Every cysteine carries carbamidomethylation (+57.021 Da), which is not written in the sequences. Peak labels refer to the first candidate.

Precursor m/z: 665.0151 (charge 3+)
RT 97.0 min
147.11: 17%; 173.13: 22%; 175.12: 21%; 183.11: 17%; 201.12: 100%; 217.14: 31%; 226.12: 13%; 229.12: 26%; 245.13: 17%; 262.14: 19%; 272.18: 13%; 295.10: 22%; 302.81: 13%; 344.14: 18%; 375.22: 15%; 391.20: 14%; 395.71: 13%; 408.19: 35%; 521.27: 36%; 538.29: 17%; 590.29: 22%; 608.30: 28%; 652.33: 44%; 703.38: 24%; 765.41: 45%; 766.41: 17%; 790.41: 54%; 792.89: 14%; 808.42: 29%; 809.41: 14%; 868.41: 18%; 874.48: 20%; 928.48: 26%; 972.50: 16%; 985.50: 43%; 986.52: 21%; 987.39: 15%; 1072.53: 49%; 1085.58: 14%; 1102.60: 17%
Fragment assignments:
mz,ion
147.11,y1
173.13,int LS-CO
183.11,int LS-H2O
201.12,int LS
229.12,int LD
262.14,y2
295.10,b2
375.22,y3
391.20,int YIN
395.71,b7-H2O²⁺
408.19,b3
521.27,b4
538.29,y4
590.29,b5-H2O
608.30,b5
652.33,y5
703.38,b6-H2O
765.41,y6
790.41,b7-H2O
808.42,b7
928.48,y7
985.50,y8
1072.53,y9
Candidate: (ac)-DHLLSISLSGYINYLDK, probability 85%
PTMs: acetylation on the N-terminus | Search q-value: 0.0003 | Taxon: Mus musculus | Precursor neutral mass: 1992.023 Da | Order not shown by the fragments: D1-H2, I6-S7

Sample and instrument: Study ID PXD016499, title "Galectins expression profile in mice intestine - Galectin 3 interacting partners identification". Source organism: Mus musculus. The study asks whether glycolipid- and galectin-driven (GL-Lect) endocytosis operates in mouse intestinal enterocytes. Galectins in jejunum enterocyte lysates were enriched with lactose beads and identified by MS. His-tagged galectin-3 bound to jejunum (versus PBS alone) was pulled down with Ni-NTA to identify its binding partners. Sample details: strain: C57BL/6; material: jejunum enterocytes. The proteins were cleaved with trypsin. How were the ions fragmented? By HCD.